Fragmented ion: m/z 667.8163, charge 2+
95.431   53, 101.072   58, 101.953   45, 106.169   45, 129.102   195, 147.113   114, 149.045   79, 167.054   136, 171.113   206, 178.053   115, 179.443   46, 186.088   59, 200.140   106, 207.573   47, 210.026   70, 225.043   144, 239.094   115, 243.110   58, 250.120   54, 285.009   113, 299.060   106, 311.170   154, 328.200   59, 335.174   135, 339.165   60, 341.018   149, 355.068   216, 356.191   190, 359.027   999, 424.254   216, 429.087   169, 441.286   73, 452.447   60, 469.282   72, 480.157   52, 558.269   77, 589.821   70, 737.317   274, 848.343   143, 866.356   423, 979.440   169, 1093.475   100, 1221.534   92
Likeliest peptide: LGANIEATDDGMK (firm)
Modified residues: none
Formula: C54H91N15O22S
Intensity explained: 39%
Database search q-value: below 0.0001
Taxon: Bacillus atrophaeus
Observed mass: 1333.618 Da
Stretches of unproven order: A7-D10, G11-M12
Fragment ions:
y1	147.113
y3	335.174
y7	737.317
y8	866.356
y9	979.440
y10	1093.475
y12	1221.534
b2	171.113
b4	356.191
b5	469.282
y1-H2O	129.102
y8-H2O	848.343
b4-NH3	339.165
a4	328.200
GAN internal	243.110

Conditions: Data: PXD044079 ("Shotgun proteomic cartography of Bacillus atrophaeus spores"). This sample is of Bacillus atrophaeus ATCC 9372 origin. Recorded for this sample: strain: ATCC 9372; material: spores; extract: SDS-PAGE single band, trypsin digest. Digestion: trypsin. Instrument: Q Exactive HF.